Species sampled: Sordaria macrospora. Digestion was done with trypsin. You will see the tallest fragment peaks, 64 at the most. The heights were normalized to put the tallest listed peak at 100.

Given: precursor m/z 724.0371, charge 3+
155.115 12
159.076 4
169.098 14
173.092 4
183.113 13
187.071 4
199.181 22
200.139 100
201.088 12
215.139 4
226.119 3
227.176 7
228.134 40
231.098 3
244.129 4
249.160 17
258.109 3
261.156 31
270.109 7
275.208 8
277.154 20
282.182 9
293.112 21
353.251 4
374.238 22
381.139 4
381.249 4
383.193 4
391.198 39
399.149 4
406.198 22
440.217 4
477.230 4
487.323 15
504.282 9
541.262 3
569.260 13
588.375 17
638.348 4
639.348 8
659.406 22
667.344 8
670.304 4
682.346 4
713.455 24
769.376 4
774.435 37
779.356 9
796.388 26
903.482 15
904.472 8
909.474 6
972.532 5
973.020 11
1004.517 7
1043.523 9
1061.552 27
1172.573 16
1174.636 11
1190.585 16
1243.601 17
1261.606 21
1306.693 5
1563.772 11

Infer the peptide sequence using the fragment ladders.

The precursor m/z of 724.0371 at charge 3+ translates to a neutral mass of 2169.089 Da.

y ions: C-terminus first, starting mass water plus a proton (19.018):
y2 261.156: +242.138 = possibly E + L/I, or K + N (order not shown)
y3 374.238: +113.082 = L/I
y4 487.323: +113.085 = L/I
y5 588.375: +101.052 = T
y6 659.406: +71.031 = A
y7 774.435: +115.029 = D
y8 903.482: +129.047 = E
y9 1004.517: +101.035 = T
y10 1061.552: +57.035 = G
y11 1190.585: +129.033 = E
y12 1261.606: +71.021 = A
The gap from the last y ion to the whole peptide (MH+) is 908.49, which corresponds to unidentified residues

b ladder as read from the N-terminus, with a proton (1.007) as the base:
b2 228.134: +227.127 = possibly A + R, or L/I + N, or Q + V (order not shown)
b3 391.198: +163.064 = Y
b4 504.282: +113.084 = L/I
b5 667.344: +163.062 = Y
b6 796.388: +129.044 = E
b7 909.474: +113.086 = L/I

Combined: (227.127 Da)YLYELAEGTEDATLL(242.138 Da). These steps give only the mass of each gap. I and L are not distinguished.

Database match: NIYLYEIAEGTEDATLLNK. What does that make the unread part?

NI accounts for the 227.127 gap (calc. 227.127).
NK accounts for the 242.138 gap (calc. 242.138).
The whole peptide comes to 2169.084 Da, against 2169.089 measured.

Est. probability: 99%
Fragment matches:
  261.156 y2
  374.238 y3
  487.323 y4
  588.375 y5
  659.406 y6
  774.435 y7
  903.482 y8
  1004.517 y9
  1061.552 y10
  1190.585 y11
  1261.606 y12
  228.134 b2
  391.198 b3
  504.282 b4
  667.344 b5
  796.388 b6
  909.474 b7
  244.129 y2-NH3
  1043.523 y10-H2O
  1172.573 y11-H2O
  1243.601 y12-H2O
  779.356 b6-NH3
  200.139 a2
  639.348 a5
  159.076 int(GT)
  173.092 int(AT)
  187.071 int(EG)
  199.181 int(LL-CO)
  201.088 int(AE)
  215.139 int(TL)
  227.176 int(LL)
  231.098 int(TE)
  249.160 int(IY-CO)
  258.109 int(AEG)
  277.154 int(IY)
  293.112 int(YE)
  406.198 int(LYE)
  440.217 int(YLY)
  569.260 int(YLYE)